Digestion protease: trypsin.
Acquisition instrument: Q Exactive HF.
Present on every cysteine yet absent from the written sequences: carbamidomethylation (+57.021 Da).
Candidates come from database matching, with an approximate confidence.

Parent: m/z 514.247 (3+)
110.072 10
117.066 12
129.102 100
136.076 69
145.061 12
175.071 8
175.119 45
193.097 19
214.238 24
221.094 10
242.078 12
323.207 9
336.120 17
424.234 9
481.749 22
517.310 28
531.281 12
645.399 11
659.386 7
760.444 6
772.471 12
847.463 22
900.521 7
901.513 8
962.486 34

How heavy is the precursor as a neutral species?
1539.719 Da, obtained as 3 × (m/z − 1.00728).

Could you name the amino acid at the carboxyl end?
The residue is arginine (R).

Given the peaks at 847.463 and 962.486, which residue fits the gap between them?
The peaks are 115.023 apart, matching aspartate (D) with residue mass 115.027.

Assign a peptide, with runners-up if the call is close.
GSDGYVDSDKKVDR
Confidence in the match: 99%

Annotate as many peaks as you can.
175.119,y1 +R
517.310,y4 +KVD
645.399,y5 +K
323.207,y5^2
847.463,y7 +SD
424.234,y7^2
962.486,y8 +D
481.749,y8^2
531.281,y9^2 +V
145.061,b2 +GS
242.078,b3-H2O
117.066,a2
336.120,internal-DGY
136.076,imm Y

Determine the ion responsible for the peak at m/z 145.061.
The ion b2 accounts for m/z 145.061: the first 2 residues (GS), charge 1+.

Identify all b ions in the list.
b2.

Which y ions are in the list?
y1, y4, y5, y7, y8 and y9.